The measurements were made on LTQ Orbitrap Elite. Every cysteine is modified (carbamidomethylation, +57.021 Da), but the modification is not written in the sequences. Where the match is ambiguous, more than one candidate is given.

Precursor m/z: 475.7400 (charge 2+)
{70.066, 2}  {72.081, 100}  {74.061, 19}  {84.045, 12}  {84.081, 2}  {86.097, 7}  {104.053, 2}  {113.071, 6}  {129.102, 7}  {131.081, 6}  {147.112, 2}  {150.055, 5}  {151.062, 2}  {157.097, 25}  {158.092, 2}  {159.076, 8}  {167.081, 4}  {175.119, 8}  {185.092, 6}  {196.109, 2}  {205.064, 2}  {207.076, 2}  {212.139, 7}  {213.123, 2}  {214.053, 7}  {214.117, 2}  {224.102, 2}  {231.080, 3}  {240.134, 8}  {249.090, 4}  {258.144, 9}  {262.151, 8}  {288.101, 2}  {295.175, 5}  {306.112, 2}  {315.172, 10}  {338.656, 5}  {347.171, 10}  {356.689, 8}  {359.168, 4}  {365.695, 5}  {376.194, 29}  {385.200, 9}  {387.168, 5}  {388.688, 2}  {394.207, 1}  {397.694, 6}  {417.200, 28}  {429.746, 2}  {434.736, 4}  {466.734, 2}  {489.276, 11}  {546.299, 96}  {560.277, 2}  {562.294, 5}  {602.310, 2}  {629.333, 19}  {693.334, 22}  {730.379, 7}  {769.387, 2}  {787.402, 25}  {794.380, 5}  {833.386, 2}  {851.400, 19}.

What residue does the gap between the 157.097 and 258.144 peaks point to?
Taking the difference yields 101.047, in agreement with threonine (T), residue mass 101.048.

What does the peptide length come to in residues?
9 residues long.

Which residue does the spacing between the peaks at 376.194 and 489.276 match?
Gap of 113.082 observed, consistent with residue mass 113.084 for leucine or isoleucine (L/I).

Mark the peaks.
175.119 → y1
262.151 → y2
376.194 → y3
489.276 → y4
546.299 → y5
693.334 → y6
347.171 → y6++
794.380 → y7
397.694 → y7++
851.400 → y8
157.097 → b2
258.144 → b3
158.092 → y1-NH3
359.168 → y3-NH3
629.333 → y6-CH4SO
315.172 → y6-CH4SO++
338.656 → y6-NH3++
730.379 → y7-CH4SO
365.695 → y7-CH4SO++
388.688 → y7-H2O++
787.402 → y8-CH4SO
833.386 → y8-H2O
417.200 → y8-H2O++
240.134 → b3-H2O
387.168 → b4-H2O
129.102 → a2
466.734 → prec-H2O++
131.081 → GT-CO internal
159.076 → GT internal
205.064 → M(+15.99)G internal
231.080 → TM(+15.99)-H2O internal
249.090 → TM(+15.99) internal
288.101 → GTM(+15.99)-H2O internal
306.112 → GTM(+15.99) internal
72.081 → immonium V
74.061 → immonium T
86.097 → immonium L/I
104.053 → immonium M

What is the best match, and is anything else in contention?
VGTM(+15.99)GINSR
Reliability: 0.99

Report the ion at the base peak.
Identity of m/z 72.081: immonium V - the immonium ion of valine.

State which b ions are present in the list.
b2 and b3.

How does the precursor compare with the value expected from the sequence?
The error is +0.3 ppm, given a calculated m/z of 475.7398.

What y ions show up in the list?
y1, y2, y3, y4, y5, y6, y7 and y8.